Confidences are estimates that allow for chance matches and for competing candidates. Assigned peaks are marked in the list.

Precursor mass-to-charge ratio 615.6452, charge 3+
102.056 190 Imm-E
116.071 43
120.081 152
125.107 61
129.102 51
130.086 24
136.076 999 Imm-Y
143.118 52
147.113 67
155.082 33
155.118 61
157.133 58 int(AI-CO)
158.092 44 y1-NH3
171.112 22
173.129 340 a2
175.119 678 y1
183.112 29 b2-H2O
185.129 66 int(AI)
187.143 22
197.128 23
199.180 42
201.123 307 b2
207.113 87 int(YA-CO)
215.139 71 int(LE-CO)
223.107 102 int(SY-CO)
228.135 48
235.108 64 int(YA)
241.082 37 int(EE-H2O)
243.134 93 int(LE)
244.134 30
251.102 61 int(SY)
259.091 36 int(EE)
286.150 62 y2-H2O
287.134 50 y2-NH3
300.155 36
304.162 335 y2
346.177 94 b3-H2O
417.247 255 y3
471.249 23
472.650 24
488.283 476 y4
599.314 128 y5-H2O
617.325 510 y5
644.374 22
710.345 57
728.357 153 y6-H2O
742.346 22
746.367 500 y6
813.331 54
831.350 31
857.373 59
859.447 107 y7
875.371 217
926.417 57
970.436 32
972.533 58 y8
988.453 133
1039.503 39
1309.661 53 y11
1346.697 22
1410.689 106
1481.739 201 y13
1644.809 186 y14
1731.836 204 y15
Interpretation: LSYATSLDLLEEAIER plus a sodium ion in place of a proton (+21.982 Da), site not determined
Probability correct: 0.90
Protein: Aspartate aminotransferase (aspB, P53001)

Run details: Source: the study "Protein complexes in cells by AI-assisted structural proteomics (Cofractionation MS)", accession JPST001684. Species sampled: Bacillus subtilis subsp. subtilis str. 168. Sample conditions: strain: 168. The enzyme used for digestion was trypsin. These spectra were measured on Q Exactive.